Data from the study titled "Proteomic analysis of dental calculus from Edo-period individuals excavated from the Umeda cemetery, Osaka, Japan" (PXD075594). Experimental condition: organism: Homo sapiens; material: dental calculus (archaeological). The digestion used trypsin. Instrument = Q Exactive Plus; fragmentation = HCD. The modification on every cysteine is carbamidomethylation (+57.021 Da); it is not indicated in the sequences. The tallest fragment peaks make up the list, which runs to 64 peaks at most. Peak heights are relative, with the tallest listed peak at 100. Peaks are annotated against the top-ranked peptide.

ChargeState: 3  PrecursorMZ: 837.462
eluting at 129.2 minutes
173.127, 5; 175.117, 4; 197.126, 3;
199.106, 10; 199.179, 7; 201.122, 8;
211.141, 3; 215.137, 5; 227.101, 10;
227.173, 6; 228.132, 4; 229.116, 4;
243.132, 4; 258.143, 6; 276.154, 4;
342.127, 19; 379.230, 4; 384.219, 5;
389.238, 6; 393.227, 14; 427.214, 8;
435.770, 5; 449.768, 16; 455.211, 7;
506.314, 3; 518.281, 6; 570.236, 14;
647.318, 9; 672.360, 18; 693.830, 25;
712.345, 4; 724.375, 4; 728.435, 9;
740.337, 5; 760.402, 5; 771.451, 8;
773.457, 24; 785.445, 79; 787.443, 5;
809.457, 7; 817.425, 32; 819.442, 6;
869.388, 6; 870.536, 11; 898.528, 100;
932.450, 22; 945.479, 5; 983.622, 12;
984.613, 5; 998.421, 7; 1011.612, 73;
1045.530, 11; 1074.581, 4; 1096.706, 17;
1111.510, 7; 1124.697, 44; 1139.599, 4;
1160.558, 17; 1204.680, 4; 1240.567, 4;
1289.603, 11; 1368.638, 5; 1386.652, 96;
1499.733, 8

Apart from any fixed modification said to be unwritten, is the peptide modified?
Yes, it bears deamidation on N15 and deamidation on Q19.

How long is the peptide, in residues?
Peptide length = 22 residues.

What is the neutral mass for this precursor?
By the relation M = (m/z − 1.00728) × 3, M is 2509.364 Da.

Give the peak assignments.
173.127 (internal-LS-CO), 199.106 (internal-PE-CO), 199.179 (internal-LL-CO), 201.122 (internal-LS), 211.141 (internal-LP), 215.137 (internal-LE-CO), 227.101 (internal-PE), 227.173 (internal-LL), 229.116 (internal-DL), 243.132 (internal-LE), 258.143 (y(2)-H2O), 276.154 (y(2)), 342.127 (internal-PED), 384.219 (b(7)-H2O^2), 389.238 (y(3)), 393.227 (b(7)^2), 449.768 (b(8)^2), 455.211 (internal-LPED), 506.314 (b(9)^2), 518.281 (y(4)), 570.236 (internal-PEDIN(deam)), 647.318 (y(5)), 672.360 (b(6)), 693.830 (y(12)^2), 760.402 (y(6)), 785.445 (b(7)), 817.425 (y(7)), 870.536 (a(8)), 898.528 (b(8)), 932.450 (y(8)), 983.622 (a(9)), 1011.612 (b(9)), 1045.530 (y(9)), 1096.706 (a(10)), 1124.697 (b(10)), 1160.558 (y(10)), 1289.603 (y(11)), 1368.638 (y(12)-H2O), 1386.652 (y(12)), 1499.733 (y(13))

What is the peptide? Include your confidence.
1) SRDLSLLILLPEDIN(deam)GLEQ(deam)LEK, 99%

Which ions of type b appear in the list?
b6, b7, b8, b9 and b10.

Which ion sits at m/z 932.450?
The m/z 932.450 peak is y(8), meaning the last 8 residues (NGLEQLEK), charge 1+.

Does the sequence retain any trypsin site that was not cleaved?
n = 1; after R2.

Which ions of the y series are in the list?
y2, y3, y4, y5, y6, y7, y8, y9, y10, y11, y12 and y13.